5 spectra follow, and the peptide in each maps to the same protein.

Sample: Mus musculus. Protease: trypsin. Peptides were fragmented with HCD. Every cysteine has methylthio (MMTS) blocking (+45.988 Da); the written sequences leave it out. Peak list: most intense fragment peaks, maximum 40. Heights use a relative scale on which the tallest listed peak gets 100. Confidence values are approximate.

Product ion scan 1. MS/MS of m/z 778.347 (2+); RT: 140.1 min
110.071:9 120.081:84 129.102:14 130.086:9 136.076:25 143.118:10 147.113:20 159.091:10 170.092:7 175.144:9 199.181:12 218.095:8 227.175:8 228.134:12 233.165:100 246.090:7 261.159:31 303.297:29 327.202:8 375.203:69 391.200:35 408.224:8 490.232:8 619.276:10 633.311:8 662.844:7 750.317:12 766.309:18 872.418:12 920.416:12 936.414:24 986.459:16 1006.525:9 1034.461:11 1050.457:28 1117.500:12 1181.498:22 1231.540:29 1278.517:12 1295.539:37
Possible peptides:
1. FINMNGLM[+15.9949]EDPMK (85%)
Peak labels: 147.113 y1, 490.232 y4, 619.276 y5, 766.309 y6, 936.414 y8, 1050.457 y9, 1295.539 y11, 261.159 b2, 375.203 b3, 1181.498 b10, 129.102 y1-H2O, 130.086 y1-NH3, 872.418 y8-CH4SO, 986.459 y9-CH4SO, 1117.500 y10-CH4SO, 1231.540 y11-CH4SO, 1278.517 y11-NH3, 233.165 a2, 218.095 int. NM-CO, 228.134 int. IN, 246.090 int. NM, 120.081 imm(F)

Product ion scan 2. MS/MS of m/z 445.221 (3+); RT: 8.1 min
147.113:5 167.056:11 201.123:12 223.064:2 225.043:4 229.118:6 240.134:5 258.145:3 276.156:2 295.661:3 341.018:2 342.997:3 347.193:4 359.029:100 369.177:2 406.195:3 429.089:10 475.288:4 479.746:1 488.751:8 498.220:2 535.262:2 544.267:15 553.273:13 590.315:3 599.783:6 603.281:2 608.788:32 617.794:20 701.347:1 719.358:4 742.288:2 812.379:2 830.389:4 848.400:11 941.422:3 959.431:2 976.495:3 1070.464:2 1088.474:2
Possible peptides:
1. VEEKEEDKAEK (99%)
Peak labels: 147.113 y1, 276.156 y2, 347.193 y3, 475.288 y4, 590.315 y5, 295.661 y5^2+, 719.358 y6, 848.400 y7, 976.495 y8, 488.751 y8^2+, 553.273 y9^2+, 617.794 y10^2+, 229.118 b2, 258.145 y2-H2O, 701.347 y6-H2O, 830.389 y7-H2O, 479.746 y8-H2O^2+, 544.267 y9-H2O^2+, 608.788 y10-H2O^2+, 201.123 a2

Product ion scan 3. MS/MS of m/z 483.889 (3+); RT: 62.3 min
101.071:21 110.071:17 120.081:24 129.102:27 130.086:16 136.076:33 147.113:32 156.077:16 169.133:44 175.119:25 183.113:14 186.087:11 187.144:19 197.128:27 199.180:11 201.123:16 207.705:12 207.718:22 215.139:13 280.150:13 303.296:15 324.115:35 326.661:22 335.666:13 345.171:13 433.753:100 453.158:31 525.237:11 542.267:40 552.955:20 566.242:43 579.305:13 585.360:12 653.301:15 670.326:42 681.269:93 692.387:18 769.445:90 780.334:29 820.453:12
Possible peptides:
1. QRQEQVDLECR (99%)
Peak labels: 175.119 y1, 324.115 y2, 453.158 y3, 566.242 y4, 681.269 y5, 780.334 y6, 542.267 b4, 670.326 b5, 335.666 b5^2+, 525.237 b4-NH3, 653.301 b5-NH3, 326.661 b5-H2O^2+, 101.071 a1

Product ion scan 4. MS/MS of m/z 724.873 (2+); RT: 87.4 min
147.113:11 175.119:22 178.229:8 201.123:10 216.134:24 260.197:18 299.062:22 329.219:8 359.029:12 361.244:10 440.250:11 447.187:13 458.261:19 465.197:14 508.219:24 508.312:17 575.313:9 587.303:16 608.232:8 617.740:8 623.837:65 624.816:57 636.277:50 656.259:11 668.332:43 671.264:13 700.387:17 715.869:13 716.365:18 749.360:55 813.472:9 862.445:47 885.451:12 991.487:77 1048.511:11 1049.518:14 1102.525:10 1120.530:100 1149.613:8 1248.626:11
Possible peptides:
1. LSKEELIQSMDR (99%)
Peak labels: 175.119 y1, 508.219 y4, 636.277 y5, 749.360 y6, 862.445 y7, 991.487 y8, 1120.530 y9, 1248.626 y10, 624.816 y10^2+, 668.332 y11^2+, 201.123 b2, 329.219 b3, 458.261 b4, 587.303 b5, 700.387 b6, 813.472 b7, 1102.525 y9-H2O, 440.250 b4-H2O, 715.869 precursor-H2O^2+, 716.365 precursor-NH3^2+, 216.134 int. SK

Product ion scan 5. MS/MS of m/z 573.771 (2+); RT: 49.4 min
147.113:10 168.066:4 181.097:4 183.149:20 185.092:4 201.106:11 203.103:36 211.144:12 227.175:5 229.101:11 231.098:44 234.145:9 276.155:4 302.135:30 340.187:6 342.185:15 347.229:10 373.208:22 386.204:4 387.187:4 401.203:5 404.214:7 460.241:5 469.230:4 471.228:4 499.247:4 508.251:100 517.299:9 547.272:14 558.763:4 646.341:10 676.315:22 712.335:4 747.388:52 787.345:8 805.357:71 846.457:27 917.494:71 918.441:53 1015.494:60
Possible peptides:
1. MPIEESSPEK (99%)
Peak labels: 147.113 y1, 276.155 y2, 373.208 y3, 460.241 y4, 547.272 y5, 676.315 y6, 805.357 y7, 918.441 y8, 1015.494 y9, 508.251 y9^2+, 229.101 b2, 342.185 b3, 471.228 b4, 787.345 y7-H2O, 499.247 y9-H2O^2+, 201.106 a2, 183.149 int. PI-CO, 185.092 int. SP, 211.144 int. PI, 340.187 int. PIE, 469.230 int. PIEE

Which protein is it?
Nuclear receptor corepressor 1 (Ncor1, Q60974).